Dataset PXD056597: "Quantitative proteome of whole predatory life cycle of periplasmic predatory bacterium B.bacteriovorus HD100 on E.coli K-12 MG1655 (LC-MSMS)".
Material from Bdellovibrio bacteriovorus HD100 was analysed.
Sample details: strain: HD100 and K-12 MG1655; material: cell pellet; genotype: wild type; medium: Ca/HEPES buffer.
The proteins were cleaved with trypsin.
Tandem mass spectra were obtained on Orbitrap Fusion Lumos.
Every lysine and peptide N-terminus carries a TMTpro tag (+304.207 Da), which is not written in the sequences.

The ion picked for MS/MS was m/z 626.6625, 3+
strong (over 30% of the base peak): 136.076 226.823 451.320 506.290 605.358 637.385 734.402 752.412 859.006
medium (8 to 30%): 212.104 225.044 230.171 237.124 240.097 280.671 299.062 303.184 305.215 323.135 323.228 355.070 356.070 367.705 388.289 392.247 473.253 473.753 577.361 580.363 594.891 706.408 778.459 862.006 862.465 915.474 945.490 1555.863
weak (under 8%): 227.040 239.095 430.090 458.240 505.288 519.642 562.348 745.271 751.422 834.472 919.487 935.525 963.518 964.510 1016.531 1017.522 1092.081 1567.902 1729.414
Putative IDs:
* SNVEQTYDGEK: confident
Mods: only the fixed ones
Elemental formula: C68[13C]14H130N16[15N]4O29
Precursor mass error: -0.4 ppm
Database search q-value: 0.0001
Protein match: FecR protein domain-containing protein (Bd2642, Q6MJX4)
Residues: 109-119
Taxon: Bdellovibrio bacteriovorus
Fragment annotation:
136.076 → imm Y
305.215 → tag ion
367.705 → y4-H2O²⁺
392.247 → b1
451.320 → y1
458.240 → y5²⁺
506.290 → b2
562.348 → y2-H2O
577.361 → a3
580.363 → y2
605.358 → b3
637.385 → y3
706.408 → a4
734.402 → b4
752.412 → y4
862.465 → b5
915.474 → y5
945.490 → b6-H2O
1016.531 → y6